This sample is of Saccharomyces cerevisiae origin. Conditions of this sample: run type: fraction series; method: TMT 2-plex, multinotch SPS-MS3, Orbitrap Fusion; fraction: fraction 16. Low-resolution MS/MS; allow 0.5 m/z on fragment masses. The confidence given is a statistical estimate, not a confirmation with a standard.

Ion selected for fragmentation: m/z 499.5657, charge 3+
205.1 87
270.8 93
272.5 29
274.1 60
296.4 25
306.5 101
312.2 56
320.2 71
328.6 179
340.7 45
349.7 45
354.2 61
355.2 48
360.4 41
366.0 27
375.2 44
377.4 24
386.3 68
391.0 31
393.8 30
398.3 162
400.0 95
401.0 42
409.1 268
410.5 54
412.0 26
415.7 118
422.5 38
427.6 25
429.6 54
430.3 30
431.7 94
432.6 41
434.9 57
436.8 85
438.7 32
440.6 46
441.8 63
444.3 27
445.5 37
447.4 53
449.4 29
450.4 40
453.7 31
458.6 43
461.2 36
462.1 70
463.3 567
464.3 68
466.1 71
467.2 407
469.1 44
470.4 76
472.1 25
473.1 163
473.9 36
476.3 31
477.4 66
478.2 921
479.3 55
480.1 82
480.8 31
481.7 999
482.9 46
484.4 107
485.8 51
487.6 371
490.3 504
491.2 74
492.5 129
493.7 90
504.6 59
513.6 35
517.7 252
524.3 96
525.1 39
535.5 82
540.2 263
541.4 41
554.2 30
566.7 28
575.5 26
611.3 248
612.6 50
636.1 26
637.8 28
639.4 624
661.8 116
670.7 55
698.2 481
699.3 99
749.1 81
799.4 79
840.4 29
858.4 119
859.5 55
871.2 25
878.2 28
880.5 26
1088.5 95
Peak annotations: y3++ = 205.1 | b2++ = 270.8 | y5++ = 306.5 | y2 = 312.2 | y3 = 409.1 | b6-H2O++ = 478.2 | b6++ = 487.6 | parent-H2O+++ = 493.7 | y4 = 524.3 | b2 = 540.2 | y5 = 611.3 | b3 = 639.4 | b9++ = 661.8 | y6 = 698.2 | y6 13C = 699.3 | b4 = 799.4 | y7 = 858.4 | y7 13C = 859.5 | b7 = 1088.5
Best candidate: [TMT6plex]-YM[Oxidation]VC[Carbamidomethyl]SSDPHR
How sure: near certain, 99%
Mods: a TMT 6/10/11-plex tag on the N-terminus, oxidation on M2 and carbamidomethylation on C4
Calculated mass: 1495.6751 Da
Cleavages seen: 8 of 9
From protein: Cruciform cutting endonuclease 1, mitochondrial (CCE1, Q03702)